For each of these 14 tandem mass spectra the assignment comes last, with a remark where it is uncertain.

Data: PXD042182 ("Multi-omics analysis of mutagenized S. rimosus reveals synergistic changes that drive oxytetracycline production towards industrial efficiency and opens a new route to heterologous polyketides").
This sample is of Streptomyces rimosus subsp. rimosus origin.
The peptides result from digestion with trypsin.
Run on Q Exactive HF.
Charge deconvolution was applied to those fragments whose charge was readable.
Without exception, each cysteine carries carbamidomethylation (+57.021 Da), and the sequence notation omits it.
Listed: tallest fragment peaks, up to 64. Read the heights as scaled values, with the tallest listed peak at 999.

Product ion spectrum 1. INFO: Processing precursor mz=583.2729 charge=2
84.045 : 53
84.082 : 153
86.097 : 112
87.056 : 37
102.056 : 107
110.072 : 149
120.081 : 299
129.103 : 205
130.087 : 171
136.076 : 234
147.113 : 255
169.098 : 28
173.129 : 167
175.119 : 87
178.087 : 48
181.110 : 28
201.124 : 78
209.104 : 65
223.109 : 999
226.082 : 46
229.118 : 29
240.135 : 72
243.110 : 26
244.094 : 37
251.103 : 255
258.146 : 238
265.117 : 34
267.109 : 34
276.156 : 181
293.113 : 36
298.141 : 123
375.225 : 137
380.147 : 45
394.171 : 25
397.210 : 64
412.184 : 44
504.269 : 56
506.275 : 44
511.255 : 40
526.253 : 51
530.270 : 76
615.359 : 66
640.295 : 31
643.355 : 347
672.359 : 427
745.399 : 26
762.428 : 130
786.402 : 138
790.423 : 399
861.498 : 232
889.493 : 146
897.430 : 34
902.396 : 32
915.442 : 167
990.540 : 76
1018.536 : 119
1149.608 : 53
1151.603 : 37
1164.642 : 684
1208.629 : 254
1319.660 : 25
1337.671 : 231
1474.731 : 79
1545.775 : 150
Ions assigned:
- 147.113: y1 +K
- 276.156: y2 +E
- 375.225: y3 +V
- 504.269: y4 +E
- 672.359: y6 +PA
- 786.402: y7 +N
- 915.442: y8 +E
- 251.103: b2 +SY
- 380.147: b3 +E
- 129.103: y1-H2O
- 130.087: y1-NH3
- 258.146: y2-H2O
- 897.430: y8-H2O
- 223.109: a2
- 298.141: internal PAE
- 397.210: internal PAEV
- 412.184: internal ENPA
- 526.253: internal PAEVE
- 84.045: imm. E-H2O
- 84.082: imm. K-NH3
- 87.056: imm. N
- 102.056: imm. E
- 136.076: imm. Y
Interpretation: SYENPAEVEK (99%)
Chemical formula: C50H76N12O20
Mass error: +1.2 ppm
Share of listed intensity explained: 47%
Bond coverage: 7 of 9
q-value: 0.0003
From protein: DUF2795 domain-containing protein (SRIMR7_08380, A0ABY3YW40)
Precursor neutral mass: 1164.531 Da

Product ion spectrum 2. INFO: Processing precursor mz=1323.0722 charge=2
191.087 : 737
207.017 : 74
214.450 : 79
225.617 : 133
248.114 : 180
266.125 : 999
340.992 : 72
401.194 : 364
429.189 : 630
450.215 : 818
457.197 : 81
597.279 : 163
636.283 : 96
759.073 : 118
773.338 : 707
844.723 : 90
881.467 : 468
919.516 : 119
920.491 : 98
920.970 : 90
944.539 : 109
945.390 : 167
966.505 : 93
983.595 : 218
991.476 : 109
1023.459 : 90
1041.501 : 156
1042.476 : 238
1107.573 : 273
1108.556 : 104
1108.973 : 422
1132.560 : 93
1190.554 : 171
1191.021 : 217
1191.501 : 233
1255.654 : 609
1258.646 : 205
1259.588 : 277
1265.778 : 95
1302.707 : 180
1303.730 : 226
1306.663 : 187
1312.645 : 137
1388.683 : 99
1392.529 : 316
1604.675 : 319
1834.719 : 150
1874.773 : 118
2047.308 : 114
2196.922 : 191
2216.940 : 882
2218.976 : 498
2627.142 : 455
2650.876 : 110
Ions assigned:
- 450.215: y4
- 636.283: y6 +AD
- 773.338: y7 +H
- 2216.940: y21
- 1108.973: y21^2+
- 266.125: b3 +GAH
- 429.189: b4 +Y
- 597.279: b6 +PA
- 1042.476: b10
- 248.114: b3-H2O
- 401.194: a4
Interpretation: GAHYPASKDDLVSCAEGNHADSGMR (90%)
Chemical formula: C107H165N35O40S2
Mass error: -3.6 ppm
Share of listed intensity explained: 39%
Bond coverage: 7 of 24
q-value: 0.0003
From protein: DUF2795 domain-containing protein (SRIMR7_08380, A0ABY3YW40)
Precursor neutral mass: 2644.130 Da

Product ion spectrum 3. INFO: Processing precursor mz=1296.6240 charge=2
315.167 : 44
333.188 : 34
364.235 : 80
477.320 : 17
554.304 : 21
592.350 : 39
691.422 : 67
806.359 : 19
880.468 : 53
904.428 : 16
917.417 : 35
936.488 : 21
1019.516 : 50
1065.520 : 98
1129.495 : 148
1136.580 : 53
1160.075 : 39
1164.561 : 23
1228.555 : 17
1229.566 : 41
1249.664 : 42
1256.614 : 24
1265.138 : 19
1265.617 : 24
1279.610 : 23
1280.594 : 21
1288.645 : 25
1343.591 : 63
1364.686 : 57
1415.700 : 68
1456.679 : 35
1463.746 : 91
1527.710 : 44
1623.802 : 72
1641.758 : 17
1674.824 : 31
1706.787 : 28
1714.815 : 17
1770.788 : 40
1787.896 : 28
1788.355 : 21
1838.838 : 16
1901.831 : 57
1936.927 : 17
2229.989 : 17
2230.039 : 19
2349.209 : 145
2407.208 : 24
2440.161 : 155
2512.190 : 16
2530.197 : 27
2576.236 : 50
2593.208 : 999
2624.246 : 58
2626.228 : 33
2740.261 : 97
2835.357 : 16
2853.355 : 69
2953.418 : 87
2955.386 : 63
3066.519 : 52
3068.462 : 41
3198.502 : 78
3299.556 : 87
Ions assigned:
- 554.304: y5
- 917.417: y8 +EM[+15.9949]S
- 1129.495: y10 +PD
- 1228.555: y11 +V
- 1343.591: y12 +D
- 1456.679: y13 +I
- 1527.710: y14 +A
- 1770.788: y16 +NE
- 1901.831: y17 +M
- 364.235: b3 +LHI
- 477.320: b4 +L
- 592.350: b5 +D
- 691.422: b6 +V
- 936.488: b8 +MN
- 1136.580: b10 +EA
- 1249.664: b11 +I
- 1364.686: b12 +D
- 1463.746: b13 +V
- 1164.561: y11-CH4SO
Interpretation: LHILDVMNEAIDVPDEM[+15.9949]SPNAPR (99%)
Chemical formula: C110H178N30O38S2
Mass error: -1.0 ppm
Share of listed intensity explained: 24%
Bond coverage: 13 of 22
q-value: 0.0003
From protein: Polyribonucleotide nucleotidyltransferase (pnp, A0ABY3YWZ8)
Precursor neutral mass: 2591.233 Da

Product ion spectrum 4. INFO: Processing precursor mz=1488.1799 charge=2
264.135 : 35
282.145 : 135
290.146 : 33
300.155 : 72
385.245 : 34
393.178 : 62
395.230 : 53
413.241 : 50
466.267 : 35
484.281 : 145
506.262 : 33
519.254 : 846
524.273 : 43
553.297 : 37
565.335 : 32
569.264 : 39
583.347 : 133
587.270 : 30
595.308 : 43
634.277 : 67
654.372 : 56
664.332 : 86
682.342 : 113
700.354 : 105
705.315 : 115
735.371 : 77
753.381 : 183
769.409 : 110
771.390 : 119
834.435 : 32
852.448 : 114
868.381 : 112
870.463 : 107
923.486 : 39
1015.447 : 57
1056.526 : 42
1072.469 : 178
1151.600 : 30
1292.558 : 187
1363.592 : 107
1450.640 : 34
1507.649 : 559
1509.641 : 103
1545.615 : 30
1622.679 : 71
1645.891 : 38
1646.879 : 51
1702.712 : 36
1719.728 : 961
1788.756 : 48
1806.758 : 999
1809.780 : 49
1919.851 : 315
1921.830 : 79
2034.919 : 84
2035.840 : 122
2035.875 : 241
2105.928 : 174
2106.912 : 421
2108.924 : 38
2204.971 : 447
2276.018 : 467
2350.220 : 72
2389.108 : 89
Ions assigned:
- 290.146: y2 +DR
- 519.254: y5 +GTA
- 634.277: y6 +D
- 705.315: y7 +A
- 868.381: y8 +Y
- 1015.447: y9 +F
- 1072.469: y10 +G
- 1292.558: y12 +GY
- 1363.592: y13 +A
- 1450.640: y14 +S
- 1507.649: y15 +G
- 1622.679: y16 +D
- 1719.728: y17 +P
- 1806.758: y18 +S
- 1919.851: y19 +I
- 2105.928: y21 +AD
- 2204.971: y22 +V
- 2276.018: y23 +A
- 2389.108: y24 +L
- 587.270: b6
- 700.354: b7 +L
- 771.390: b8 +A
- 870.463: b9 +V
- 1056.526: b11 +AD
- 1702.712: y17-NH3
- 1788.756: y18-H2O
- 569.264: b6-H2O
- 682.342: b7-H2O
- 753.381: b8-H2O
- 852.448: b9-H2O
- 923.486: b10-H2O
- 1151.600: b12-H2O
- 282.145: internal PTT-H2O
- 300.155: internal PTT
- 385.245: internal TLAV
- 413.241: internal PTTL
- 484.281: internal PTTLA
- 583.347: internal PTTLAV
Interpretation: GTEPTTLAVADISPDGSAGYGFYADGTADR (99%)
Chemical formula: C128H191N33O49
Mass error: -0.5 ppm
Share of listed intensity explained: 78%
Bond coverage: 19 of 29
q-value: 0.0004
From protein: 2-dehydro-3-deoxygluconokinase (kdgK4, A0ABY3ZB61)
Precursor neutral mass: 2974.345 Da

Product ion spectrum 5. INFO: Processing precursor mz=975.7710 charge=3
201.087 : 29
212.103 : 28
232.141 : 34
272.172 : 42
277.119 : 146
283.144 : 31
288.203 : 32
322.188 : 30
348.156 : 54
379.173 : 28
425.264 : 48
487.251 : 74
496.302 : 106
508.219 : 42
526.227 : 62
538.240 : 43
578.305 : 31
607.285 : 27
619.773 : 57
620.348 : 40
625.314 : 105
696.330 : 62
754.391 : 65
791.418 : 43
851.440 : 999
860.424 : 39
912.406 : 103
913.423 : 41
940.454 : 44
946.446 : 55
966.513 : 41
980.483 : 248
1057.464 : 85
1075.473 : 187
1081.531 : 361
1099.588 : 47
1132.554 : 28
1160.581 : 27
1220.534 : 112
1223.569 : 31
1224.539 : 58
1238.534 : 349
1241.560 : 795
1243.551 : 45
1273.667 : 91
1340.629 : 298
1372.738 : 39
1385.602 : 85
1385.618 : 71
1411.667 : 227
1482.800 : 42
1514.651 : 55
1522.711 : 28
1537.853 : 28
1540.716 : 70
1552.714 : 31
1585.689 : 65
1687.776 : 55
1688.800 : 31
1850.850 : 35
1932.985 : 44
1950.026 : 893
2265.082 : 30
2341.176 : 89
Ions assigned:
- 288.203: y2 +IR
- 425.264: y3 +H
- 496.302: y4 +A
- 754.391: y6 +EE
- 851.440: y7 +P
- 980.483: y8 +E
- 1081.531: y9 +T
- 1241.560: y10 +C
- 1340.629: y11 +V
- 1411.667: y12 +A
- 1540.716: y13 +E
- 1687.776: y14 +F
- 1850.850: y15 +Y
- 212.103: b3 +GPG
- 526.227: b7
- 696.330: b9 +VA
- 912.406: b11 +TD
- 1075.473: b12 +Y
- 1238.534: b13 +Y
- 1385.602: b14 +F
- 1514.651: b15 +E
- 1585.689: b16 +A
- 1224.539: y10-NH3
- 1522.711: y13-H2O
- 379.173: b6-H2O
- 508.219: b7-H2O
- 607.285: b8-H2O
- 1057.464: b12-H2O
- 1220.534: b13-H2O
- 201.087: internal AE
- 277.119: internal FE
- 322.188: internal AHI
- 348.156: internal FEA
Interpretation: GPGGGAEVATDYYFEAVCTEPEEAHIR (95%)
Chemical formula: C127H185N33O45S
Mass error: -0.4 ppm
Share of listed intensity explained: 68%
Bond coverage: 17 of 26
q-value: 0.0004
From protein: Mg(2+) transport ATPase (SRIMR7_07960, A0ABY3YWQ0)
Precursor neutral mass: 2924.291 Da

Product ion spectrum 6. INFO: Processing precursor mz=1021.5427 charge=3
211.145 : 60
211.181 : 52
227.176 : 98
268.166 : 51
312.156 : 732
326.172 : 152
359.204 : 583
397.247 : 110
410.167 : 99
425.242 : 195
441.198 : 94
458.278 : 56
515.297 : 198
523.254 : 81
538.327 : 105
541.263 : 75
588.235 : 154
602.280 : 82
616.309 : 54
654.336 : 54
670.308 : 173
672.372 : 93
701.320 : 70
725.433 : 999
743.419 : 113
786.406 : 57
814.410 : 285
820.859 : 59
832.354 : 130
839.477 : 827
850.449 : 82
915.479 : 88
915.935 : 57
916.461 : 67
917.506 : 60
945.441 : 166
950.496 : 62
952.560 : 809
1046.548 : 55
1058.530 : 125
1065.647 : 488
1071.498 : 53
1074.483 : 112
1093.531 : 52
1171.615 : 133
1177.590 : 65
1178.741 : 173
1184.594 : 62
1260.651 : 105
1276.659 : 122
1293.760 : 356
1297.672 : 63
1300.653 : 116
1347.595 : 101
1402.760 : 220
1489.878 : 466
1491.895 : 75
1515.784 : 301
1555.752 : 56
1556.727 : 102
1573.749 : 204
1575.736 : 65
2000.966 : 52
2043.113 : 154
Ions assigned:
- 359.204: y3 +PSR
- 458.278: y4 +V
- 515.297: y5 +G
- 725.433: y7 +PL
- 839.477: y8 +N
- 952.560: y9 +L
- 1065.647: y10 +I
- 1178.741: y11 +I
- 1293.760: y12 +D
- 1489.878: y14 +PV
- 227.176: b2 +IL
- 814.410: b7
- 1058.530: b9 +PF
- 1171.615: b10 +L
- 1300.653: b11 +E
- 1573.749: b14 +DGT
- 1555.752: b14-H2O
- 786.406: a7
- 211.145: internal LP
- 268.166: internal PLG
- 312.156: internal PVD
- 326.172: internal PVE
- 425.242: internal PVDI
- 441.198: internal PVED
- 538.327: internal PVDII
- 588.235: internal PVEDM[+15.9949]
- 602.280: internal PFLED
Interpretation: ILPVEDM[+15.9949]PFLEDGTPVDIILNPLGVPSR (99%)
Chemical formula: C139H224N32O43S
Mass error: +0.6 ppm
Share of listed intensity explained: 69%
Bond coverage: 15 of 27
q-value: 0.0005
From protein: DNA-directed RNA polymerase subunit beta (rpoB, A0ABY3Z409)
Precursor neutral mass: 3061.606 Da

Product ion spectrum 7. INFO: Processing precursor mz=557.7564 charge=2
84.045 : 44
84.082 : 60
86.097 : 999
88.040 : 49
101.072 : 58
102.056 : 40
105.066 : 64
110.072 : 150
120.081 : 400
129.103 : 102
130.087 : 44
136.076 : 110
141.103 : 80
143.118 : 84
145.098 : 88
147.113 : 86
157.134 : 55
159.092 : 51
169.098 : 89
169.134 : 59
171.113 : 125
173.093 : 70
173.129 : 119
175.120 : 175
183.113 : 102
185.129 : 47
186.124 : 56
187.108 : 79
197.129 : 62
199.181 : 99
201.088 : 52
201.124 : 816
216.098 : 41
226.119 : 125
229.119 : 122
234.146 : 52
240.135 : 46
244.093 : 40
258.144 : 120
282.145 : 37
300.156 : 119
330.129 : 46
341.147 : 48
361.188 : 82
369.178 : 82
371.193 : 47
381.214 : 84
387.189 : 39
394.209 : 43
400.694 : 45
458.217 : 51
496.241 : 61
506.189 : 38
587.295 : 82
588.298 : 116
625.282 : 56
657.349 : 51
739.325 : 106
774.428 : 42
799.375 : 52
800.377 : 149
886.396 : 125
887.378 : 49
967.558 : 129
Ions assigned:
- 147.113: y1 +K
- 234.146: y2 +S
- 381.214: y3 +F
- 496.241: y4 +D
- 625.282: y5 +E
- 739.325: y6 +N
- 886.396: y7 +F
- 229.119: b2 +DI
- 129.103: y1-H2O
- 130.087: y1-NH3
- 88.040: a1
- 201.124: a2
- 216.098: internal NE-CO
- 244.093: internal NE
- 506.189: internal FNED
- 84.045: imm. E-H2O
- 84.082: imm. K-NH3
- 86.097: imm. L/I
- 102.056: imm. E
- 120.081: imm. F
Interpretation: DIFNEDFSK (99%)
Chemical formula: C50H71N11O18
Mass error: +0.4 ppm
Share of listed intensity explained: 49%
Bond coverage: 7 of 8
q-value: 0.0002
From protein: Ribonuclease E (rne, A0ABY3Z6B9)
Precursor neutral mass: 1113.498 Da

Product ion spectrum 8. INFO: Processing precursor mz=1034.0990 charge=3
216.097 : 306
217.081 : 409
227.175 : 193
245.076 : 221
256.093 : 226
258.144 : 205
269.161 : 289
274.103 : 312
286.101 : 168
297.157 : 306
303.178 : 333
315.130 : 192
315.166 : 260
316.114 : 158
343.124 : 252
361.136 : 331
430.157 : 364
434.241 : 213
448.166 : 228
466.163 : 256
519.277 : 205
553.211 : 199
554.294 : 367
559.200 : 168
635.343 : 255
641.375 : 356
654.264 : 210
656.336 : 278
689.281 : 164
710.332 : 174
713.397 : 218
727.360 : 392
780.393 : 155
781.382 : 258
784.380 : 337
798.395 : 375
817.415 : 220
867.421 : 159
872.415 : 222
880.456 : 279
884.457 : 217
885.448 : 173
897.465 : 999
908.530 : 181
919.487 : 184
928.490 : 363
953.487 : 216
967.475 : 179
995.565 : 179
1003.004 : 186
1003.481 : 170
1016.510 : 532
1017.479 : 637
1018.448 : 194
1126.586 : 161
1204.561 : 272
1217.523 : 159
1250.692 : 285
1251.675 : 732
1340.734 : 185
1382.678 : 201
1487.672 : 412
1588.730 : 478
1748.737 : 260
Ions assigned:
- 553.211: y6
- 654.264: y7 +T
- 227.175: b2 +LL
- 656.336: b6
- 727.360: b7 +A
- 798.395: b8 +A
- 897.465: b9 +V
- 448.166: y5-H2O
- 710.332: b7-NH3
- 780.393: b8-H2O
- 781.382: b8-NH3
- 880.456: b9-NH3
- 967.475: b10-NH3
- 216.097: internal ASG
- 256.093: internal EGS-H2O
- 258.144: internal AVS
- 274.103: internal EGS
- 315.130: internal GAAD
- 316.114: internal ADE
- 361.136: internal SGSE
- 430.157: internal EENG
Interpretation: LLEENGAAVSAEGSEGAADEASGSEDTSGSESS (60%)
Precursor neutral mass: 3099.275 Da

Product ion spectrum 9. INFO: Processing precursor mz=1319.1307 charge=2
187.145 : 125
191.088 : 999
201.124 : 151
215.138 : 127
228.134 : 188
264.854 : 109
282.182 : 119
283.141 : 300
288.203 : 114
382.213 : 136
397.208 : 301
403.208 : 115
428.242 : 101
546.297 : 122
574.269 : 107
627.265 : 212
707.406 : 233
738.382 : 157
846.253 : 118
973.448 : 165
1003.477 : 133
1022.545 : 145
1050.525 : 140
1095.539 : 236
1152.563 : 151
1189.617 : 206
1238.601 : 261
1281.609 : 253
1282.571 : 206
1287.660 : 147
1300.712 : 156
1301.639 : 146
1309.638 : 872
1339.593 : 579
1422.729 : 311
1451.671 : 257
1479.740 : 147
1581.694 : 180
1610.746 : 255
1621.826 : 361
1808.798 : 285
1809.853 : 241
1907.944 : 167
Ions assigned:
- 288.203: y2 +LR
- 546.297: y4 +EE
- 1238.601: y10
- 1309.638: y11 +A
- 1422.729: y12 +L
- 1621.826: y14 +AQ
- 215.138: a2
- 282.182: internal LPA
- 627.265: internal PALDDD
Interpretation: ELPALDDDFAQLASEFDTLEELR (90%)
Chemical formula: C116H177N27O43
Mass error: -1.0 ppm
Share of listed intensity explained: 25%
Bond coverage: 6 of 22
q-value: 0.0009
From protein: Trigger factor (tig, A0ABY3ZBJ6)
Precursor neutral mass: 2636.247 Da

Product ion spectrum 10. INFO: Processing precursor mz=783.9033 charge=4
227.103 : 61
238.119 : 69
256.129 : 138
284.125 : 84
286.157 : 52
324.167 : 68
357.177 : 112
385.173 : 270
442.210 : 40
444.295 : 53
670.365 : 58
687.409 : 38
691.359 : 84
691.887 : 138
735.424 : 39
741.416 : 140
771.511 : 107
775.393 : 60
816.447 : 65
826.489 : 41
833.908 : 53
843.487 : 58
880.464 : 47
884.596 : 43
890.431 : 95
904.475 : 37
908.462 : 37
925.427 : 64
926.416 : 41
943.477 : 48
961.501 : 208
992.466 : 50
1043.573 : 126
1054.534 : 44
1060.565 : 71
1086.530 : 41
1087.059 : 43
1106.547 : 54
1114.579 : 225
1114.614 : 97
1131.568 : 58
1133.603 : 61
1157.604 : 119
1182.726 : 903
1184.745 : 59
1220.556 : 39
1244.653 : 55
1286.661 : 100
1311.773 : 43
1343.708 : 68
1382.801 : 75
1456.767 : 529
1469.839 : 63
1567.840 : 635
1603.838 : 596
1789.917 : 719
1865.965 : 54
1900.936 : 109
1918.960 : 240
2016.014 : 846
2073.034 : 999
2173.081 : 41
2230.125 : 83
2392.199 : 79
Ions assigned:
- 843.487: y7
- 1114.614: y9 +RD
- 1286.661: y11 +GD
- 1456.767: y13 +GL
- 1603.838: y14 +F
- 1789.917: y15 +W
- 1918.960: y16 +E
- 2016.014: y17 +P
- 2073.034: y18 +G
- 2392.199: y21 +YGV
- 741.416: b7
- 904.475: b8 +Y
- 961.501: b9 +G
- 1060.565: b10 +V
- 1900.936: y16-H2O
- 1106.547: y20-NH3^2+
- 227.103: internal PE
- 284.125: internal GPE
Interpretation: VKEELAAYGVGPEWFGLGDRDFATHIVR (90%)
Chemical formula: C144H214N38O41
Mass error: +0.4 ppm
Share of listed intensity explained: 51%
Bond coverage: 12 of 27
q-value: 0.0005
From protein: Phosphoenolpyruvate transferase (cofD, A0ABY3Z5N9)
Precursor neutral mass: 3131.584 Da

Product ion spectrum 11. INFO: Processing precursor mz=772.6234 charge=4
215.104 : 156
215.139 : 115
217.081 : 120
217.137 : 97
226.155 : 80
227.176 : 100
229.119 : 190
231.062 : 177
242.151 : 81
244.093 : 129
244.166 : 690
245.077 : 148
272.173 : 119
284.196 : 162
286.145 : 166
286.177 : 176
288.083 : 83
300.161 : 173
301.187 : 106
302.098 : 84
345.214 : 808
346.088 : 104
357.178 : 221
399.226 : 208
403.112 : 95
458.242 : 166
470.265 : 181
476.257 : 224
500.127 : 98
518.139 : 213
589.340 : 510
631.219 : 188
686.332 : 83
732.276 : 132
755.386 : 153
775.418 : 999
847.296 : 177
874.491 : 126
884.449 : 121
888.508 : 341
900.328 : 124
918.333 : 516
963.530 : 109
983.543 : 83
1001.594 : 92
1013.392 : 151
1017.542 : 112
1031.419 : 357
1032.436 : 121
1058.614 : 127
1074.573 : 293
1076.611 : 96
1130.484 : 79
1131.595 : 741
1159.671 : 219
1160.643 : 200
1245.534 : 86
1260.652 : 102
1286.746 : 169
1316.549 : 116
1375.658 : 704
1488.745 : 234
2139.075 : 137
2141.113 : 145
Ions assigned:
- 244.166: y2 +PK
- 345.214: y3 +T
- 476.257: y4 +M
- 589.340: y5 +L
- 775.418: y6 +W
- 888.508: y7 +I
- 1017.542: y8 +E
- 1074.573: y9 +G
- 1131.595: y10 +G
- 1260.652: y11 +E
- 1375.658: y12 +D
- 1488.745: y13 +I
- 231.062: b2 +DD
- 346.088: b3 +D
- 403.112: b4 +G
- 518.139: b5 +D
- 631.219: b6 +L
- 732.276: b7 +T
- 847.296: b8 +D
- 918.333: b9 +A
- 1031.419: b10 +L
- 1130.484: b11 +V
- 1245.534: b12 +D
- 1316.549: b13 +A
- 226.155: y2-H2O
- 458.242: y4-H2O
- 500.127: b5-H2O
- 900.328: b9-H2O
- 1013.392: b10-H2O
- 215.104: internal VD
- 215.139: internal LT
- 217.081: internal TD
- 227.176: internal LI
- 229.119: internal DL
- 242.151: internal AIG
- 244.093: internal EGG
- 245.077: internal DE
- 284.196: internal ALV
- 288.083: internal DDG
- 302.098: internal DEG
- 357.178: internal DAIG
- 399.226: internal DALV
Interpretation: DDDGDLTDALVDAIGLIDEGGEIWLMTPK (99%)
Chemical formula: C134H211N31O50S
Mass error: +0.1 ppm
Share of listed intensity explained: 78%
Bond coverage: 24 of 28
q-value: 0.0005
From protein: DUF3052 domain-containing protein (SRIMR7_28270, A0ABY3Z6W5)
Precursor neutral mass: 3086.464 Da

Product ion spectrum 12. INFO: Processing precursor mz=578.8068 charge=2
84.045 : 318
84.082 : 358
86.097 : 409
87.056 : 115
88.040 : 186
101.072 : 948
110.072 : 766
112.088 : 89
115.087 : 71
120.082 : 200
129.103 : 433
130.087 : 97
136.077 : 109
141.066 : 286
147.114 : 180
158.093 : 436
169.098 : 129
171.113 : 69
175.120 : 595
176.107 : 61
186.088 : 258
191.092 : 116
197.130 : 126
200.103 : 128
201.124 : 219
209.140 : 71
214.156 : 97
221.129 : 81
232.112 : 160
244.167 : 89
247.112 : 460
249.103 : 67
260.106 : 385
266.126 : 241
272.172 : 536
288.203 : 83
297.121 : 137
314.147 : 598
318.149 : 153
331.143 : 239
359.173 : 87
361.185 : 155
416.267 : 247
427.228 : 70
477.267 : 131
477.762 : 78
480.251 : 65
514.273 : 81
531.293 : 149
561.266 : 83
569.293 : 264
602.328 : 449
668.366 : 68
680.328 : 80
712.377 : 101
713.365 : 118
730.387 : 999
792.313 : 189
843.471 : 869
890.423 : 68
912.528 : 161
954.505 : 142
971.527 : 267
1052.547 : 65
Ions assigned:
- 175.120: y1 +R
- 288.203: y2 +L
- 416.267: y3 +Q
- 531.293: y4 +D
- 602.328: y5 +A
- 730.387: y6 +Q
- 843.471: y7 +I
- 971.527: y8 +Q
- 186.088: b2 +NA
- 314.147: b3 +Q
- 427.228: b4 +I
- 712.377: y6-H2O
- 713.365: y6-NH3
- 954.505: y8-NH3
- 477.267: y8-H2O^2+
- 297.121: b3-NH3
- 87.056: a1
- 158.093: a2
- 200.103: internal AQ
- 84.045: imm. Q-NH3
- 86.097: imm. L/I
- 88.040: imm. D
- 101.072: imm. Q
- 112.088: imm. R-NH3
Interpretation: NAQIQADQLR (99%)
Chemical formula: C47H81N17O17
Mass error: -0.5 ppm
Share of listed intensity explained: 52%
Bond coverage: 8 of 9
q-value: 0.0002
From protein: Large Ala/Glu-rich protein (SRIMR7_12445, A0ABY3YYP5)
Precursor neutral mass: 1155.599 Da

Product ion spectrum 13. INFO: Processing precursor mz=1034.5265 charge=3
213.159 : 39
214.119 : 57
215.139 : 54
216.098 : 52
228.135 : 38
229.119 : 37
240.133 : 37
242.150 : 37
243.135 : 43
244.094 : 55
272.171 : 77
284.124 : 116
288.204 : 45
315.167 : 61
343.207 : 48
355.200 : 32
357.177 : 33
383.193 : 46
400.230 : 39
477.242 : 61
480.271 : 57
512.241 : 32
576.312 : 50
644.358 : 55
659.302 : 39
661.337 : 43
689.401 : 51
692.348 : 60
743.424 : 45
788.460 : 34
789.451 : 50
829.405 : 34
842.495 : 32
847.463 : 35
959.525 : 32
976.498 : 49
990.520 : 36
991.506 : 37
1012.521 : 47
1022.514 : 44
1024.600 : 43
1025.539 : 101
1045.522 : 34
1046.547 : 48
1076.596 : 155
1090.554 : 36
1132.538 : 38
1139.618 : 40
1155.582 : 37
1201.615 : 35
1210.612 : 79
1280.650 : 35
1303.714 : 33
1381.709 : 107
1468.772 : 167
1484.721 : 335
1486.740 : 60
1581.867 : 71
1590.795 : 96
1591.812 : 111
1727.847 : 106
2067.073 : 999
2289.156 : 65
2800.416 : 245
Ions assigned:
- 272.171: y2 +PR
- 400.230: y3 +Q
- 644.358: y5 +LM
- 743.424: y6 +V
- 842.495: y7 +V
- 1076.596: y9 +SF
- 1303.714: y11 +QV
- 1590.795: y14 +GDD
- 1727.847: y15 +H
- 2289.156: y20
- 2800.416: y25
Interpretation: SLTPADVEFVTTLHGDDQVSFVVLMQPR (90%)
Chemical formula: C138H217N35O44S
Mass error: +1.2 ppm
Share of listed intensity explained: 19%
Bond coverage: 11 of 27
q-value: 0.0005
From protein: Indole-3-glycerol phosphate synthase (SRIMR7_08615, A0ABY3YXV2)
Precursor neutral mass: 3100.558 Da

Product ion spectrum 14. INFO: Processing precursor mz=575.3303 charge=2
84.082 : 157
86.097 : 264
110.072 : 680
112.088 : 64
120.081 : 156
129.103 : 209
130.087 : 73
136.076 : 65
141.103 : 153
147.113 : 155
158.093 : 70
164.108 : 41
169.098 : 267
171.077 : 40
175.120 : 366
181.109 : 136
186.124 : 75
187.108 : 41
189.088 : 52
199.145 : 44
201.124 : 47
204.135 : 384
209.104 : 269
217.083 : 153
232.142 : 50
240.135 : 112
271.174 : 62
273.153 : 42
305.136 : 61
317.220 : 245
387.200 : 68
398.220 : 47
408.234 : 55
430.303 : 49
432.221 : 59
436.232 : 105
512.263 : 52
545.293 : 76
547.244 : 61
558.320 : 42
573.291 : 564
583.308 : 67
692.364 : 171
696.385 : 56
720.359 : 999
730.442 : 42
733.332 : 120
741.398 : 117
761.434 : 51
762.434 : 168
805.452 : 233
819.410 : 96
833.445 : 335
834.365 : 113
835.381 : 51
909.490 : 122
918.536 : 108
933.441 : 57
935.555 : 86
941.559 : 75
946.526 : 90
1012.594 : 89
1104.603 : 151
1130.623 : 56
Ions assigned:
- 147.113: y1 +K
- 204.135: y2 +G
- 317.220: y3 +I
- 430.303: y4 +I
- 941.559: y8
- 1012.594: y9 +A
- 209.104: b2 +HA
- 436.232: b4 +NL
- 573.291: b5 +H
- 720.359: b6 +F
- 833.445: b7 +I
- 946.526: b8 +I
- 129.103: y1-H2O
- 130.087: y1-NH3
- 186.124: y2-H2O
- 187.108: y2-NH3
- 305.136: b3-H2O
- 181.109: a2
- 408.234: a4
- 545.293: a5
- 692.364: a6
- 805.452: a7
- 918.536: a8
- 398.220: internal LHF
- 512.263: internal NLHF
- 84.082: imm. K-NH3
- 86.097: imm. L/I
- 110.072: imm. H
- 120.081: imm. F
Interpretation: HANLHFIIGK (99%)
Chemical formula: C54H84N16O12
Mass error: +0.5 ppm
Share of listed intensity explained: 65%
Bond coverage: 8 of 9
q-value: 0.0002
From protein: Large ribosomal subunit protein uL1 (rplA, A0ABY3Z420)
Precursor neutral mass: 1148.646 Da